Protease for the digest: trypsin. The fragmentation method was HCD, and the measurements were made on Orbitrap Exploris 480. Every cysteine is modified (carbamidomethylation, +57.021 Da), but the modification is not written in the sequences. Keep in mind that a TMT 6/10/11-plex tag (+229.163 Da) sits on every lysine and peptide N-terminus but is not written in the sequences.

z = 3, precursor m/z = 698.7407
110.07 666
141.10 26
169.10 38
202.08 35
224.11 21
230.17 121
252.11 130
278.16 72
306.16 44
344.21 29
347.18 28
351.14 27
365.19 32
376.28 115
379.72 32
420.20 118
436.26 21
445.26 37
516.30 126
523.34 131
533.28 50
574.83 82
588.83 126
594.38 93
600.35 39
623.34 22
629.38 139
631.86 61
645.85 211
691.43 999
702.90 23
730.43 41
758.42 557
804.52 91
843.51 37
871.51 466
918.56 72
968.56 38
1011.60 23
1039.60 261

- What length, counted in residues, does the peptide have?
  15 residues.

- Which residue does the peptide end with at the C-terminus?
  Lysine, symbol K.

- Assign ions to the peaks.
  [(376.28, "y1 +K"), (523.34, "y2 +F"), (594.38, "y3 +A"), (691.43, "y4 +P"), (804.52, "y5 +I"), (918.56, "y6 +N"), (344.21, "b1 +N"), (445.26, "b2 +T"), (516.30, "b3 +A"), (629.38, "b4 +I"), (758.42, "b5 +E"), (871.51, "b6 +I"), (968.56, "b7 +P"), (1039.60, "b8 +A"), (588.83, "b9++ +H"), (645.85, "b10++ +N"), (730.43, "a5"), (843.51, "a6"), (1011.60, "a8"), (141.10, "internal-PA-CO"), (169.10, "internal-PA"), (224.11, "internal-HN-CO"), (252.11, "internal-HN"), (306.16, "internal-PAH"), (365.19, "internal-HNI"), (420.20, "internal-PAHN"), (533.28, "internal-PAHNI"), (110.07, "imm. H"), (230.17, "intact tag")]

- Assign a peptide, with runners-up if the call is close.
  NTAIEIPAHNIPAFK, probability 99%

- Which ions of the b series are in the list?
  b1, b2, b3, b4, b5, b6, b7, b8, b9 and b10.